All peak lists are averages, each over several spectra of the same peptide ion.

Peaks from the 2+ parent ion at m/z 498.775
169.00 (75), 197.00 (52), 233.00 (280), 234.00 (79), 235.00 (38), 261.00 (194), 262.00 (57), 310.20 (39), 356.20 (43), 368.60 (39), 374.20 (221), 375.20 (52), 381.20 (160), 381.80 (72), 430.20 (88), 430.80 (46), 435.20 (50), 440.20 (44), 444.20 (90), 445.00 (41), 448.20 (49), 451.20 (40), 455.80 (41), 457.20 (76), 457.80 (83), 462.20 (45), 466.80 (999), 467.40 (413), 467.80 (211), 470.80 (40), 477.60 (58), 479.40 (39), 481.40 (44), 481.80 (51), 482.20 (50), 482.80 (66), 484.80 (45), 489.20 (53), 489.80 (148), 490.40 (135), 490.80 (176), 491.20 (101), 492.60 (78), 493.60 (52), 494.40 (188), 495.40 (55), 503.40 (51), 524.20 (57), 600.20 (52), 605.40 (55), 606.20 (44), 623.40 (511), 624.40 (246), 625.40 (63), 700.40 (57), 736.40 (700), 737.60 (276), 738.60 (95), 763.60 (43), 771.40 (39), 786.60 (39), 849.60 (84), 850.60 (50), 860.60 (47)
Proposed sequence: M(+15.99)LLELFSK [99%]
PTMs: oxidation on M1
Theoretical neutral mass: 995.5362 Da
Intensity explained: 43%
Assignments:
169.00 75 ?
197.00 52 ?
233.00 280 a2
234.00 79 ?
235.00 38 ?
261.00 194 b2
262.00 57 ?
310.20 39 ?
356.20 43 b3-H2O
368.60 39 ?
374.20 221 b3
375.20 52 b3 isotope
381.20 160 y3
381.80 72 ?
430.20 88 ?
430.80 46 ?
435.20 50 ?
440.20 44 ?
444.20 90 ?
445.00 41 ?
448.20 49 ?
451.20 40 ?
455.80 41 ?
457.20 76 ?
457.80 83 ?
462.20 45 ?
466.80 999 ?
467.40 413 ?
467.80 211 ?
470.80 40 ?
477.60 58 ?
479.40 39 ?
481.40 44 ?
481.80 51 ?
482.20 50 ?
482.80 66 ?
484.80 45 ?
489.20 53 ?
489.80 148 precursor-H2O++
490.40 135 ?
490.80 176 ?
491.20 101 ?
492.60 78 ?
493.60 52 ?
494.40 188 y4
495.40 55 y4 isotope
503.40 51 b4
524.20 57 ?
600.20 52 ?
605.40 55 y5-H2O
606.20 44 ?
623.40 511 y5
624.40 246 y5 isotope
625.40 63 ?
700.40 57 ?
736.40 700 y6
737.60 276 y6 isotope
738.60 95 ?
763.60 43 ?
771.40 39 ?
786.60 39 ?
849.60 84 y7
850.60 50 ?
860.60 47 ?

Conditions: Species: Danio rerio. The technique used to fragment the peptides was CID. Fragment masses are of low resolution, good to about 0.5 m/z.